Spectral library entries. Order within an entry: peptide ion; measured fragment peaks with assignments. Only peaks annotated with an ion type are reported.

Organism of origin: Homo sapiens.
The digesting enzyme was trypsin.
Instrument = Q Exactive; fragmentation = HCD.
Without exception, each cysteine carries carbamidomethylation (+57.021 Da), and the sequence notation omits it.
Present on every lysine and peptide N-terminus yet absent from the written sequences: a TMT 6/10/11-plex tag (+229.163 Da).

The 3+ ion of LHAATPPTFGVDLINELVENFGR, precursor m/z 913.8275
> 120.081 10 (imm. F)
> 175.119 10 (y1)
> 201.124 5 (internal-DL-CO)
> 229.119 5 (internal-DL)
> 230.171 16 (tag ion)
> 232.141 8 (y2)
> 240.660 7 (b2 2+)
> 244.093 9 (internal-NE)
> 272.125 5 (internal-GVD)
> 276.179 8 (b3 2+)
> 278.150 18 (internal-TPP-H2O)
> 296.161 12 (internal-TPP)
> 311.698 5 (b4 2+)
> 315.260 6 (a1)
> 343.255 18 (b1)
> 353.216 26 (b5-H2O 2+)
> 357.177 11 (internal-INE)
> 362.184 5 (y3-NH3)
> 362.221 5 (b5 2+)
> 379.211 7 (y3)
> 401.743 8 (b6-H2O 2+)
> 410.748 6 (b6 2+)
> 419.194 7 (internal-FGVD)
> 443.229 5 (internal-PPTF)
> 452.319 5 (a2)
> 476.226 5 (y4-NH3)
> 480.314 31 (b2)
> 493.253 21 (y4)
> 500.251 10 (internal-PPTFG)
> 500.793 16 (b8-H2O 2+)
> 509.798 6 (b8 2+)
> 523.356 6 (a3)
> 551.352 28 (b3)
> 574.327 6 (b9-H2O 2+)
> 611.843 20 (b10 2+)
> 617.294 5 (internal-PTFGVD)
> 622.297 19 (y5)
> 622.388 55 (b4)
> 695.442 12 (a5)
> 705.426 40 (b5-H2O)
> 718.892 18 (b12 2+)
> 721.364 21 (y6)
> 723.436 100 (b5)
> 834.449 26 (y7)
> 963.491 15 (y8)
> 1060.510 9 (y9-NH3)
> 1077.534 46 (y9)
> 1190.619 25 (y10)
> 1303.702 12 (y11)
> 1418.730 16 (y12)
> 1574.820 8 (y14)
Posterior probability: 99%

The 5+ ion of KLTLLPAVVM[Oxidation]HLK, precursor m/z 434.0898
> 230.170 22 (tag ion)
> 268.166 10 (internal-PAV)
> 282.181 2 (internal-LPA)
> 294.218 8 (b1 2+)
> 313.713 5 (y3 2+)
> 350.760 17 (b2 2+)
> 367.234 4 (internal-PAVV)
> 376.276 59 (y1)
> 392.278 16 (b3-H2O 2+)
> 401.284 100 (b3 2+)
> 448.821 5 (b4-H2O 2+)
> 457.826 61 (b4 2+)
> 489.360 16 (y2)
> 514.368 11 (b5 2+)
> 626.418 10 (y3)
> 801.563 3 (b3)
Posterior probability: 90%